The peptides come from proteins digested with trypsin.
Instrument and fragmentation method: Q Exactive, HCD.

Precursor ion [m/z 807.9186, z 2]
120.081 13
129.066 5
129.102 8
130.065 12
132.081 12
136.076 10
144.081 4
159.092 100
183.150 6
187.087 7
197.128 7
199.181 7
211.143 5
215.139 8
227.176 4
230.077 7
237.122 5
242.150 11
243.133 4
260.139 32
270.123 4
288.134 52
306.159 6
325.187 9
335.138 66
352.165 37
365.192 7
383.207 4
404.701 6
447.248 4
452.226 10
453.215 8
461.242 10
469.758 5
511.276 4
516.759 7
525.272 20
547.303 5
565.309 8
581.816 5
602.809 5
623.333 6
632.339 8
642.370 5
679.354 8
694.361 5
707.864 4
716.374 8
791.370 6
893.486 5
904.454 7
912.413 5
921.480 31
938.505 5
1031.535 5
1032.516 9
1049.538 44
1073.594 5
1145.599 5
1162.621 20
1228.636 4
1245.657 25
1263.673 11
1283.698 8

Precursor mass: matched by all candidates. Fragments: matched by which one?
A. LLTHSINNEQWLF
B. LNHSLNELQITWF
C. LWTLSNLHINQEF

Answer: B

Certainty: very strong, 99%
Ion assignments: 120.081 -> F immonium | 159.092 -> W immonium | 197.128 -> internal-IT-H2O | 215.139 -> internal-IT | 242.150 -> internal-LQ | 243.133 -> internal-EL | 260.139 -> internal-TW-CO | 270.123 -> internal-TW-H2O | 288.134 -> internal-TW | 352.165 -> y2 | 365.192 -> b3 | 404.701 -> b7++ | 452.226 -> b4 | 453.215 -> y3 | 461.242 -> b8++ | 516.759 -> b9-NH3++ | 525.272 -> b9++ | 547.303 -> b5-H2O | 565.309 -> b5 | 581.816 -> b10++ | 623.333 -> b11-H2O++ | 632.339 -> b11++ | 679.354 -> b6 | 694.361 -> y5 | 716.374 -> b12-H2O++ | 791.370 -> b7-NH3 | 893.486 -> a8 | 904.454 -> b8-NH3 | 921.480 -> b8 | 1031.535 -> b9-H2O | 1032.516 -> b9-NH3 | 1049.538 -> b9 | 1145.599 -> b10-NH3 | 1162.621 -> b10 | 1245.657 -> b11-H2O | 1263.673 -> b11